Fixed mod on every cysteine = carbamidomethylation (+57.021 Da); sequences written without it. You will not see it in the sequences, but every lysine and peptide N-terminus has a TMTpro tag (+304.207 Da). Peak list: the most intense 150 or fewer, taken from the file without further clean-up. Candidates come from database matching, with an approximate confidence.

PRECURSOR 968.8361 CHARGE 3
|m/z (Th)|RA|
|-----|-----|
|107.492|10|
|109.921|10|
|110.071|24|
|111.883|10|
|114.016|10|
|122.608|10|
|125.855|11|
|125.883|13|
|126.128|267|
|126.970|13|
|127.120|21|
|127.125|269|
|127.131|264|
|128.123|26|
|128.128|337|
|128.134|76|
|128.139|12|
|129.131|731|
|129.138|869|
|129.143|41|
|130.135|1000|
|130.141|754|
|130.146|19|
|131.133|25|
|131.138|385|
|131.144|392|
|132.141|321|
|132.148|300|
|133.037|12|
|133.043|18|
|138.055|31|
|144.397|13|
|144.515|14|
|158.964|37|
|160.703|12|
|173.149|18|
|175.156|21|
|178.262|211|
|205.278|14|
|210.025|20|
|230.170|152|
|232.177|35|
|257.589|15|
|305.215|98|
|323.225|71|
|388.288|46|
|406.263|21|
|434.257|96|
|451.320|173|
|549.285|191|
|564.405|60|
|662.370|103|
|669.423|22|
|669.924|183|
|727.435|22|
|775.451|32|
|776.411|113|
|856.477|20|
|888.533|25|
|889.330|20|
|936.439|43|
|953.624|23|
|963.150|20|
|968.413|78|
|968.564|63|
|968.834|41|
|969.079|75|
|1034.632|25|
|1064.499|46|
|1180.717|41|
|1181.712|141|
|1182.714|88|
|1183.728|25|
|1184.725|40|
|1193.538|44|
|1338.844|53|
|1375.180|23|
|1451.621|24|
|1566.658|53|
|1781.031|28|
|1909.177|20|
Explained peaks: reporter ion at 126.13, reporter ion at 127.12, reporter ion at 127.13, reporter ion at 127.13, reporter ion at 128.12, reporter ion at 128.13, reporter ion at 128.13, reporter ion at 128.14, reporter ion at 129.13, reporter ion at 129.14, reporter ion at 129.14, reporter ion at 130.14, reporter ion at 130.14, reporter ion at 130.15, reporter ion at 131.13, reporter ion at 131.14, reporter ion at 131.14, reporter ion at 132.14, reporter ion at 132.15, Imm-C(cam) at 133.04, tag ion at 305.22, a1 at 406.26, b1 at 434.26, y1 at 451.32, b2 at 549.29, y2 at 564.41, b3 at 662.37, y6^2 at 669.92, y7^2 at 727.44, int PMNK at 775.45, b4 at 776.41, y9^2 at 856.48, int PMNKL at 888.53, b5 at 936.44, precursor-17^3 at 963.15, precursor^3 at 968.83, b6 at 1064.50, b7 at 1193.54, y6 at 1338.84, b9 at 1451.62, b10 at 1566.66
Candidate: EDLNCQEEEDPMNKLK - 0.99
Mods: only the fixed ones
Elemental formula: C104[13C]21H205N25[15N]6O42S2
Monoisotopic mass: 2903.4826 Da
Error: +1.3 ppm
Intensity explained: 83%
Backbone bonds with an ion: 11 of 15
Protein match: Eukaryotic translation initiation factor 3 subunit G (Eif3g, Q9Z1D1)
Location: 135-150
Taxon: Mus musculus
Residues the ladder does not order: P11-K14

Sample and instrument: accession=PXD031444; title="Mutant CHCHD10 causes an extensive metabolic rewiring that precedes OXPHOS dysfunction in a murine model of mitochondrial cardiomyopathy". The analysed material came from Mus musculus. Experimental condition: material: heart. The digest was prepared with trypsin. The mass spectrometer used was Orbitrap Fusion Lumos, with HCD as the fragmentation method.